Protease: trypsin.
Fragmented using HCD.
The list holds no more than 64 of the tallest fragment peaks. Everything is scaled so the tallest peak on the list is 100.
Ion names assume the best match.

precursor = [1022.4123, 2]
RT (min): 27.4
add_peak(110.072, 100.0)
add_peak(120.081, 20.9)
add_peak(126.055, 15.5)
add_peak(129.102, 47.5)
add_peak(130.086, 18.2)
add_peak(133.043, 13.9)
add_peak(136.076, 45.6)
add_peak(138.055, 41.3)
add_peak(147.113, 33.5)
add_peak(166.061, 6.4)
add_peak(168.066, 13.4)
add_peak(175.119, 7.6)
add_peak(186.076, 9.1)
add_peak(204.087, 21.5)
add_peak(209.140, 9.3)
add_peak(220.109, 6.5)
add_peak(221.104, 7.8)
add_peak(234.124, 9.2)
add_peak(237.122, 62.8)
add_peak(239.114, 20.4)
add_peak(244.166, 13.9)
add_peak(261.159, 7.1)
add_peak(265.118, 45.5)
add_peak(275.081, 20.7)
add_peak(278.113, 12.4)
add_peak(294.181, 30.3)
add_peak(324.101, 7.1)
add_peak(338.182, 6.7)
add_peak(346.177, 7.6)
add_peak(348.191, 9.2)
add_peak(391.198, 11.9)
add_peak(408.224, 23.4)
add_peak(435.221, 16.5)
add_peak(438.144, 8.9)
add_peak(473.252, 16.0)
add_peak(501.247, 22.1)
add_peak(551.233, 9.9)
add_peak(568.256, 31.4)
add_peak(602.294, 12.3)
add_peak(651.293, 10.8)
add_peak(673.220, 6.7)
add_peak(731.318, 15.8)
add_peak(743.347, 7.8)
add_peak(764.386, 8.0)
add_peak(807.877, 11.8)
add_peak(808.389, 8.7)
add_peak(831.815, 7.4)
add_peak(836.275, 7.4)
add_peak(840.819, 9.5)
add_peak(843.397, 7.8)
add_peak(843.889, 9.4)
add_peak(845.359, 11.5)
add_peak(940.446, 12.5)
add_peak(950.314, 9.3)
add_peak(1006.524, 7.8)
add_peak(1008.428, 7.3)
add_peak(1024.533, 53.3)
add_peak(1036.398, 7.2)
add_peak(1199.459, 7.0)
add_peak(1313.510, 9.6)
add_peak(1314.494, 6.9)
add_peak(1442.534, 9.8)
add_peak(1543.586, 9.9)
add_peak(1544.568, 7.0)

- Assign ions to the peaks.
  147.11 is y1+ | 294.18 is y2+ | 408.22 is y3+ | 568.26 is y4+ | 731.32 is y5+ | 845.36 is y6+ | 1008.43 is y7+ | 1442.53 is y10+ | 1543.59 is y11+ | 840.82 is y12++ | 265.12 is b2+ | 501.25 is b4+ | 602.29 is b5+ | 1036.40 is b8+ | 1199.46 is b9+ | 1313.51 is b10+ | 129.10 is y1-H2O+ | 130.09 is y1-NH3+ | 391.20 is y3-NH3+ | 551.23 is y4-NH3+ | 831.82 is y12-H2O++ | 346.18 is b3-H2O+ | 237.12 is a2+ | 473.25 is a4+ | 221.10 is int HT-H2O | 239.11 is int HT | 275.08 is int C(cam)N | 278.11 is int NY | 324.10 is int YC(cam) | 338.18 is int VHT | 438.14 is int C(cam)NY | 110.07 is imm(H) | 120.08 is imm(F) | 133.04 is imm(C(cam)) | 136.08 is imm(Y)

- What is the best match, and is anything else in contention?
  1. TYVHTC(cam)C(cam)NYNYC(cam)NFK 0.99